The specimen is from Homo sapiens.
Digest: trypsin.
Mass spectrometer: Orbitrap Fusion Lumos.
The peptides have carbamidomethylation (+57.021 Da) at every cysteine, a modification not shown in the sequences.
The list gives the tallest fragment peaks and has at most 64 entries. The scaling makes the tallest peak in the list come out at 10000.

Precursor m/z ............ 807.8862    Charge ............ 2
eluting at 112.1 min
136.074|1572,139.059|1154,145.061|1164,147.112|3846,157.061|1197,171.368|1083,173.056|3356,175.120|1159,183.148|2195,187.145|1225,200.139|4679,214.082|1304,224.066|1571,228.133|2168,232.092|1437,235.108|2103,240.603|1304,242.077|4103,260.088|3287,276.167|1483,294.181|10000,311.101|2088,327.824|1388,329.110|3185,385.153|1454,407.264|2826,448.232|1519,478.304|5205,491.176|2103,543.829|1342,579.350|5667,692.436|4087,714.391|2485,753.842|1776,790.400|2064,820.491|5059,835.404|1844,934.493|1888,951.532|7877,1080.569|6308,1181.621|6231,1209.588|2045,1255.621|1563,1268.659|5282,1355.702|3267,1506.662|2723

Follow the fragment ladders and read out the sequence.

The precursor m/z of 807.8862 at charge 2+ translates to a neutral mass of 1613.758 Da.

Take water plus a proton (19.018) as the start and read the y series from the C-terminus:
y1 147.112: +128.094 = K
y2 294.181: +147.069 = F
y3 407.264: +113.083 = L/I
y4 478.304: +71.040 = A
y5 579.350: +101.046 = T
y6 692.436: +113.086 = L/I
y7 820.491: +128.055 = Q
y8 951.532: +131.041 = M
y9 1080.569: +129.037 = E
y10 1181.621: +101.052 = T
y11 1268.659: +87.038 = S
y12 1355.702: +87.043 = S
Last y ion to MH+: 259.06 = a gap, not read here

b series, N-terminal end first, starting from the mass of a proton (1.007):
b2 173.056: +172.049 = a gap that fits D + G (order open)
b3 260.088: +87.032 = S

So far the sequence reads [gap 172.049]SSSTEMQLTALFK, with masses in place of the unread parts. Any L could be I.

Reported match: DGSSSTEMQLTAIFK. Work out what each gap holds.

172.049 = DG (calculated 172.048)
Peptide mass: 1613.761 Da (calculated).

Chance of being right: 99%
Fragment annotation:
145.061 → a2
147.112 → y1
173.056 → b2
232.092 → a3
242.077 → b3-18
260.088 → b3
294.181 → y2
329.110 → b4-18
407.264 → y3
478.304 → y4
579.350 → y5
692.436 → y6
820.491 → y7
951.532 → y8
1080.569 → y9
1181.621 → y10
1268.659 → y11
1355.702 → y12